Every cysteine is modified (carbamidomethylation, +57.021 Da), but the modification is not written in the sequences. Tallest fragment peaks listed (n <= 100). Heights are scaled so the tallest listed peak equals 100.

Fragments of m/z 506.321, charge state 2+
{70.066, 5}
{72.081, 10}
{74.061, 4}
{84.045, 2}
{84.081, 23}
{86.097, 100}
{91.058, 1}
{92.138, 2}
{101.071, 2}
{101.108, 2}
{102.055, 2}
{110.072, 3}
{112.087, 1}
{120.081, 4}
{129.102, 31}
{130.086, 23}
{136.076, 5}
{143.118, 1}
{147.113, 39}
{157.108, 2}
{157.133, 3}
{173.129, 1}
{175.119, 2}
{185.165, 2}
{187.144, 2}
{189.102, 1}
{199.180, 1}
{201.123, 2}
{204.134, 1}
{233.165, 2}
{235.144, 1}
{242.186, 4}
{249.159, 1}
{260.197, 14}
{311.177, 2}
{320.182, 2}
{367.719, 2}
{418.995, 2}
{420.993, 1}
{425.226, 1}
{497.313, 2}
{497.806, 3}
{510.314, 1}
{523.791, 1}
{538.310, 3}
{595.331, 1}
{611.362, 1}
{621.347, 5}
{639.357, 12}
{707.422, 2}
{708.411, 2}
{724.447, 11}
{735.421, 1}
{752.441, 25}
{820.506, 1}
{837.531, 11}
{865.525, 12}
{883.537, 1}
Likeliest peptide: RPNGLTLLK (very high, 99%)
Modifications: none | Chemical formula: C45H82N14O12 | Bond coverage: 5 of 8 | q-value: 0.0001 | From protein: Gamma-glutamyl phosphate reductase (proA, F4LRA8) | Location: 100-108 | Protein's organism: Tepidanaerobacter acetatoxydans | Residues the ladder does not order: R1-G4
Labelled peaks: 86.097 [imm(L/I)], 147.113 [y1], 129.102 [y1-H2O], 752.441 [b7], 130.086 [y1-NH3], 84.081 [imm(K-NH3)], 260.197 [y2], 639.357 [b6], 865.525 [b8], 724.447 [a7], 837.531 [a8], 621.347 [b6-H2O], 70.066 [imm(P)], 74.061 [imm(T)], 242.186 [y2-H2O], 497.806 [precursor-NH3++], 538.310 [b5], 497.313 [precursor-H2O++], 101.108 [imm(K)], 311.177 [b6-H2O++], 320.182 [b6++], 367.719 [b7-H2O++], 425.226 [b4], 735.421 [b7-NH3], 611.362 [a6], 112.087 [imm(R-NH3)], 510.314 [a5]

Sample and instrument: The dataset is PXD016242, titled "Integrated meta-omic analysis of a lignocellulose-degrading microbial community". Experimental condition: organism: SEM1b microbial consortium (Ruminiclostridium thermocellum, Coprothermobacter proteolyticus, Methanothermobacter thermautotrophicus and others); material: cells from culture; medium: spruce cellulose medium; time: 23 h. The digesting enzyme was trypsin. Peptides were fragmented with HCD and the spectra were recorded on Q Exactive.